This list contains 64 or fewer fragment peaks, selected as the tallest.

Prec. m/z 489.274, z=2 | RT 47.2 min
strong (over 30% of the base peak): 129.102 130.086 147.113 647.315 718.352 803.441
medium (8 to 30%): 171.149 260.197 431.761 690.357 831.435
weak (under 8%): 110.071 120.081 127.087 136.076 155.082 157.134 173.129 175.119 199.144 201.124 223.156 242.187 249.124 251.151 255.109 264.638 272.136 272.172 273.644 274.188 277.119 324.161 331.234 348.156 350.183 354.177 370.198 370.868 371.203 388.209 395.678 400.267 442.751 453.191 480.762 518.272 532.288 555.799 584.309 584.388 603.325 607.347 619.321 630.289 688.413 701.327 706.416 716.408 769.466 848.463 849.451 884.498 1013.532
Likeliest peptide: DRVFEAIK - 0.99
PTMs: none
Chemical formula: C44H72N12O13
Theoretical neutral mass: 976.5342 Da
Matched intensity: 80%
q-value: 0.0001
Source protein: Stage 0 sporulation protein A homolog (GQ588_13905, A0A857DL23)
Protein positions: 87-94
Taxon: Dehalobacter restrictus
Observed mass: 976.533 Da
Matched peaks: y1 (147.113) | y2 (260.197) | y3 (331.234) | y5 (607.347) | y6 (706.416) | y7++ (431.761) | b2 (272.136) | b3 (371.203) | b4 (518.272) | b5 (647.315) | b5++ (324.161) | b6 (718.352) | b7 (831.435) | y1-H2O (129.102) | y1-NH3 (130.086) | y2-H2O (242.187) | b2-NH3 (255.109) | b3-NH3 (354.177) | b5-NH3 (630.289) | b6-NH3 (701.327) | a5 (619.321) | a6 (690.357) | a7 (803.441) | prec-NH3++ (480.762) | int(FE-CO) (249.124) | int(FE) (277.119) | int(FEA) (348.156) | int(RVFE) (532.288) | imm. F (120.081)

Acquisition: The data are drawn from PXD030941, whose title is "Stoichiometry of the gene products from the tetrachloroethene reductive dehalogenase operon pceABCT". Sample species: Dehalobacter restrictus. Cleavage enzyme: trypsin. Spectra from Orbitrap Exploris 480, fragmentation method HCD.